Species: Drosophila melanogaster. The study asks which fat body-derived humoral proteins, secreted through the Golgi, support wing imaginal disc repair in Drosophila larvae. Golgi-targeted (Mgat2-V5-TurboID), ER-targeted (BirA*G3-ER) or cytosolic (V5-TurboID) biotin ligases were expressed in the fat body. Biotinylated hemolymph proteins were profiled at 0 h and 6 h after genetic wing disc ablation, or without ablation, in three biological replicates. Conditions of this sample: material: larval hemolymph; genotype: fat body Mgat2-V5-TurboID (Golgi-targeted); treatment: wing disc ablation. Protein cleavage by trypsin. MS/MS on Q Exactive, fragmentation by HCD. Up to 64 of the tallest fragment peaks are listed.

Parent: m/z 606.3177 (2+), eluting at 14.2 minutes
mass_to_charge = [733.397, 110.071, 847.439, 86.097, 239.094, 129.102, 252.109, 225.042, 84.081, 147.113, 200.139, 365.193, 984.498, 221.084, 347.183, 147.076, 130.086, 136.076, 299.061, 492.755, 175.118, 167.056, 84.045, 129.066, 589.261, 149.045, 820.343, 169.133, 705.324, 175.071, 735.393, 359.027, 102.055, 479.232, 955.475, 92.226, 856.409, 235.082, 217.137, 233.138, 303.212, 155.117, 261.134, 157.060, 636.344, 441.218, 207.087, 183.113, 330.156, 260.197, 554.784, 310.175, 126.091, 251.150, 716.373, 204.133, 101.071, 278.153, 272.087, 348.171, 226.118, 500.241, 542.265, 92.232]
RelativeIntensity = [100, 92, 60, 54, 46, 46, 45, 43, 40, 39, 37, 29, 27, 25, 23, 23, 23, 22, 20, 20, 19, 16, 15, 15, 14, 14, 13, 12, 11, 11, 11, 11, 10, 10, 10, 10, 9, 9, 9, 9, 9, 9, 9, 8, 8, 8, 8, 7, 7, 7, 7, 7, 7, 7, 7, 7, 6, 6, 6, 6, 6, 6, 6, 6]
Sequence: NIHNPQFVSR [0.99]
Error: +0.1 ppm
Share of listed intensity explained: 46%
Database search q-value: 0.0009
Organism: Drosophila melanogaster
Neutral mass: 1210.621 Da
Fragment annotation:
* 733.397 = y6
* 110.071 = immonium H
* 847.439 = y7
* 86.097 = immonium L/I
* 252.109 = internal HN
* 200.139 = a2
* 365.193 = b3
* 984.498 = y8
* 347.183 = b3-H2O
* 492.755 = y8 2+
* 175.118 = y1
* 84.045 = immonium Q-NH3
* 479.232 = b4
* 636.344 = y5
* 251.150 = internal IH
* 716.373 = y6-NH3
* 101.071 = immonium Q
* 226.118 = internal PQ